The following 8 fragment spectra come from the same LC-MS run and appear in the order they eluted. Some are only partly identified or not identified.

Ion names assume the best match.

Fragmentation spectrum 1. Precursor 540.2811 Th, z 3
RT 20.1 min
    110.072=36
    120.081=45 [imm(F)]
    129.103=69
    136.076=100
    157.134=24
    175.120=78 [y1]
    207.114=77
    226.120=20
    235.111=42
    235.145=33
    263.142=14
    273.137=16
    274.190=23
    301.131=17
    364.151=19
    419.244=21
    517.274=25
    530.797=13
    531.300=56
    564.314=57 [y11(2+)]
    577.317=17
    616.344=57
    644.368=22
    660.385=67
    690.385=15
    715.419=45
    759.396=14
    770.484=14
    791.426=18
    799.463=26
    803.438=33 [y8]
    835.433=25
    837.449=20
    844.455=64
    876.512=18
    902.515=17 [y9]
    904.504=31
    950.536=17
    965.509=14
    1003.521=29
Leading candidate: NTEFPQVGGSDKLAR
Estimated probability: 70%

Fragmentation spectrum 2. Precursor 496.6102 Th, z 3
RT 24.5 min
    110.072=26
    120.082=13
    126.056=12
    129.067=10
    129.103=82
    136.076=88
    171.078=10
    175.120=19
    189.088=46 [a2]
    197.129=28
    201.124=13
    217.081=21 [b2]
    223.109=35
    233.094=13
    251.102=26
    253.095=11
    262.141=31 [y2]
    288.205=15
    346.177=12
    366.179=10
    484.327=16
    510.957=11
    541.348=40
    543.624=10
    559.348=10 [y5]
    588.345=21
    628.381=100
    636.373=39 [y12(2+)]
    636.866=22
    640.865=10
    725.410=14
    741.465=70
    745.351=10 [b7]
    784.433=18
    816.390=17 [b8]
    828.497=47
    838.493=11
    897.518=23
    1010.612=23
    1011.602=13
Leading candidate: SEATRAEALALIKD
Estimated probability: 85%

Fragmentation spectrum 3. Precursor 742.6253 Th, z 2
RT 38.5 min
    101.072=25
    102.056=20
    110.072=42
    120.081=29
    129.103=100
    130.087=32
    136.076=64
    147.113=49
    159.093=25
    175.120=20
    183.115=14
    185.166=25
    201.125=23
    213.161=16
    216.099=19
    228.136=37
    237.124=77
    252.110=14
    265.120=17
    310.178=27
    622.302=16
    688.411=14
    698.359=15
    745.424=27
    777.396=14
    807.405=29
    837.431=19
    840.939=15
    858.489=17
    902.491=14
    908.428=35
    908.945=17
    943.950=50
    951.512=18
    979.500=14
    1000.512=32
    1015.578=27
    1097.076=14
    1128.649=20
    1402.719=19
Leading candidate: not identified

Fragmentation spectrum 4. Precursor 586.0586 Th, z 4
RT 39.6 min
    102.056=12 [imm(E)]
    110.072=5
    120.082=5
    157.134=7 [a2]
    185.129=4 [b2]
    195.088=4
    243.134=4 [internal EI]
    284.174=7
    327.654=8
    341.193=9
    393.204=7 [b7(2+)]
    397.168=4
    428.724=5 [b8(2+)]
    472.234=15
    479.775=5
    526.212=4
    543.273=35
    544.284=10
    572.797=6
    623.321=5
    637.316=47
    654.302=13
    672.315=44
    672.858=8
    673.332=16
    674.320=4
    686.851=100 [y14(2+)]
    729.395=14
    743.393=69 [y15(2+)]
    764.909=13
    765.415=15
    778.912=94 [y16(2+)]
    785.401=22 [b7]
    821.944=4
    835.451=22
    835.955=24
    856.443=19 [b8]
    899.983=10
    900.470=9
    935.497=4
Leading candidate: ALRDEISALAGARAEGRAEGEAK
Estimated probability: 30%

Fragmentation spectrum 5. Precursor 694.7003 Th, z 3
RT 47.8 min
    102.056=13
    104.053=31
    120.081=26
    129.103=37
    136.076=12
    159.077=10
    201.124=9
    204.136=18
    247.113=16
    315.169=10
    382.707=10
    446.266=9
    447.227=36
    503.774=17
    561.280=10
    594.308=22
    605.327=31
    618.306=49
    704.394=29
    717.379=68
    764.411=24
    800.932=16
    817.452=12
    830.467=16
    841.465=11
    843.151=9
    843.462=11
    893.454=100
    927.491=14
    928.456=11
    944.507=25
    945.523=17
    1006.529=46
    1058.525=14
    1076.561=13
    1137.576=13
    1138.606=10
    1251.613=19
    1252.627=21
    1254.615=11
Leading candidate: no confident match
Seems to contain ions of: RPEPNVAEIMNIVGDIEGK/3 at m/z 694.37, with y2 204.136, y6 618.306, y7 717.379, b7 764.411, y8 830.467, y9 944.507, b9 1006.529, b10 1137.576, b11 1251.613

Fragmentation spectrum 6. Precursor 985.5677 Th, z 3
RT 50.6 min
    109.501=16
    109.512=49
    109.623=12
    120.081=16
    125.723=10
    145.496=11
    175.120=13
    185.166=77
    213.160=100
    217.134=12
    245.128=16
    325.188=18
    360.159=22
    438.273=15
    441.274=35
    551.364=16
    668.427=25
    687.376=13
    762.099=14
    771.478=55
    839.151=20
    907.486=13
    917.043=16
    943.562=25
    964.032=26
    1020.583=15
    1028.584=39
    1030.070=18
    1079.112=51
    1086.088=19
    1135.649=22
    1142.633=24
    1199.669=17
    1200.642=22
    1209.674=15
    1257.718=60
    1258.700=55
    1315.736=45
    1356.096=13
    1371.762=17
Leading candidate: no peptide assigned

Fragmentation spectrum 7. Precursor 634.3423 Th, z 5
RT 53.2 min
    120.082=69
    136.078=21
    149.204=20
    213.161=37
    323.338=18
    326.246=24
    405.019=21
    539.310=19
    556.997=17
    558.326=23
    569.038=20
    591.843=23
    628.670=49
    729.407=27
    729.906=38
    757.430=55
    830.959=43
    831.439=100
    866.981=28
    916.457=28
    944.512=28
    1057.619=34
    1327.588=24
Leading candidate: not identified

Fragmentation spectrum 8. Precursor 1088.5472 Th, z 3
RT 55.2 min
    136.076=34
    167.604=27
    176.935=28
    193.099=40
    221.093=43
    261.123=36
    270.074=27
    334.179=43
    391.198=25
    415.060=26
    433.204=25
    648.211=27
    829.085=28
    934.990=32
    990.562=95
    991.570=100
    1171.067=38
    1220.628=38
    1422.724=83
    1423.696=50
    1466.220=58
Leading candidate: no reliable match

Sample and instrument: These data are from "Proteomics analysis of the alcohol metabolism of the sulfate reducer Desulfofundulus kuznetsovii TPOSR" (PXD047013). Organism(s): Desulfofundulus sp. TPOSR. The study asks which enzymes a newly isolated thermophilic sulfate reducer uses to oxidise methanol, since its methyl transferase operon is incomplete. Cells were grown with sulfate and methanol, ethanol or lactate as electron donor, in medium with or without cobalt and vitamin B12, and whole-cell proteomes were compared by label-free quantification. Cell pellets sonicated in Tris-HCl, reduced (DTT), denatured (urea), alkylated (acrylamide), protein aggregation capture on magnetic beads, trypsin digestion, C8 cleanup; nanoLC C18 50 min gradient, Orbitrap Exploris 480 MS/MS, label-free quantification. Sample conditions: strain: TPOSR (DSM 110707); genome: GCF_011393055.1; material: cells; treatment: lactate (20 mM) as electron donor; time: mid-exponential phase. Digestion was done with trypsin. Acquisition details: instrument Orbitrap Exploris 480, fragmentation HCD.